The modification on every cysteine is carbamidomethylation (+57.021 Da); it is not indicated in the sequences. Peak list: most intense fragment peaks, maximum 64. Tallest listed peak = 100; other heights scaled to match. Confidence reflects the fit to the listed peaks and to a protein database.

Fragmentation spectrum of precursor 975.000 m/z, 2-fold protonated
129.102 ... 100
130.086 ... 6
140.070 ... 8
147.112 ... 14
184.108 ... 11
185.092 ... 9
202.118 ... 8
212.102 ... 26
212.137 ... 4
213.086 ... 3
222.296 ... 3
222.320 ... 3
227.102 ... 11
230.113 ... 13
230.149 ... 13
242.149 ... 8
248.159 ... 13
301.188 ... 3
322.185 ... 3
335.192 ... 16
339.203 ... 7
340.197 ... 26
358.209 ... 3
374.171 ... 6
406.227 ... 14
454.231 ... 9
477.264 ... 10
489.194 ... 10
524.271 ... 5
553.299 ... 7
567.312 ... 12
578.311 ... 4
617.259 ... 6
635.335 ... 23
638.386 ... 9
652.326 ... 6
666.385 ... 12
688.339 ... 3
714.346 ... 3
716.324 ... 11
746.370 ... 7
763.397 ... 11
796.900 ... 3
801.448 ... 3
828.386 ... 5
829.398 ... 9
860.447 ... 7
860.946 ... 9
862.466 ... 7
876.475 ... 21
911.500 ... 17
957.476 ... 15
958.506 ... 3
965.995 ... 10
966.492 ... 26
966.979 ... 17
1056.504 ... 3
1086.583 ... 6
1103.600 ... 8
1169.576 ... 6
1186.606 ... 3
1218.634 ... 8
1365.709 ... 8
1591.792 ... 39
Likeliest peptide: QTKPEFDQVLQGTAASTK (confidence 99%)
Formula: C84H137N23O30
Calculated monoisotopic mass: 1947.9902 Da
Matched intensity: 74%
Cleavages seen: 14 of 17
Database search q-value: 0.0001
Neutral mass: 1947.985 Da
Annotated peaks: 147.112 = y1 +K, 248.159 = y2 +T, 335.192 = y3 +S, 406.227 = y4 +A, 477.264 = y5 +A, 578.311 = y6 +T, 635.335 = y7 +G, 763.397 = y8 +Q, 876.475 = y9 +L, 1103.600 = y11 +QV, 1218.634 = y12 +D, 1365.709 = y13 +F, 1591.792 = y15 +PE, 860.447 = y16++ +K, 230.113 = b2 +QT, 358.209 = b3 +K, 1186.606 = b10, 129.102 = y1-H2O, 130.086 = y1-NH3, 230.149 = y2-H2O, 746.370 = y8-NH3, 1086.583 = y11-NH3, 212.102 = b2-H2O, 213.086 = b2-NH3, 340.197 = b3-H2O, 714.346 = b6-NH3, 828.386 = b7-H2O, 1056.504 = b9-NH3, 1169.576 = b10-NH3, 202.118 = a2, 965.995 = p-H2O++, 966.492 = p-NH3++, 227.102 = internal PE, 242.149 = internal LQ, 374.171 = internal PEF, 489.194 = internal PEFD, 617.259 = internal PEFDQ, 716.324 = internal PEFDQV, 860.946 = y16++ isotope

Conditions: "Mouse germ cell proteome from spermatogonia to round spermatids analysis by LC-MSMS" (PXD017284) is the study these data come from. The sample was sourced from Mus musculus. Conditions of this sample: material: male germ cells; fraction: fraction 3. Cleaved with trypsin. Instrument used: Q Exactive HF. Fragmentation used: HCD.